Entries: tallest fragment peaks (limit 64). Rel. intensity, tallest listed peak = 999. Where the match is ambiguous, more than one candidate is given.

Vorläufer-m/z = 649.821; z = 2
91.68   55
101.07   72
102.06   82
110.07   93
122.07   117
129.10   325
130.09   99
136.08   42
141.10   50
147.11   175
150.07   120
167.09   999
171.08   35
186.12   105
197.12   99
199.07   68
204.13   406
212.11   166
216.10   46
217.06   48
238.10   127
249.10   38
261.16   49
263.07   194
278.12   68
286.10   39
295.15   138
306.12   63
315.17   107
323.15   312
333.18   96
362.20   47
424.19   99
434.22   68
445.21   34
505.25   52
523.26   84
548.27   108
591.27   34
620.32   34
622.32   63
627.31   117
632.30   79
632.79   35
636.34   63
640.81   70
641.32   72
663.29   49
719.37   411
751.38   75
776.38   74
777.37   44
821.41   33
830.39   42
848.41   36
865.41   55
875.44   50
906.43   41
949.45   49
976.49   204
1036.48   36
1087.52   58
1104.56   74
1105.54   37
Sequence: [Carbamidomethyl]-HQTVLDNTEGK
Match confidence: 70%
Alternative assignments: H[Carbamidomethyl]QTVLDNTEGK - 20%
The doubt is over which residue is modified.
Precursor neutral mass: 1297.627 Da
Explained peaks (top candidate): {"a1": 167.09, "y2": 204.13, "y1-H2O": 129.10, "b2": 323.15, "y9": 976.49, "y1": 147.11, "a2": 295.15, "y5": 548.27, "y3-H2O": 315.17, "y2-H2O": 186.12, "b3": 424.19, "y1-NH3": 130.09, "y3": 333.18, "immonium H": 110.07, "b4": 523.26, "immonium E": 102.06, "b6": 751.38, "y7": 776.38, "y10": 1104.56, "precursor-NH3 2+": 641.32, "immonium Q": 101.07, "precursor-H2O 2+": 640.81, "y4": 434.22, "b5": 636.34, "b2-NH3": 306.12, "y10-NH3": 1087.52, "b7": 865.41, "b4-H2O": 505.25, "y8": 875.44, "y6": 663.29, "b8-NH3": 949.45, "int NT": 216.10}

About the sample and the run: Recorded for this sample: material: liver. Peptides were generated by digestion with trypsin. Dissociation method: HCD.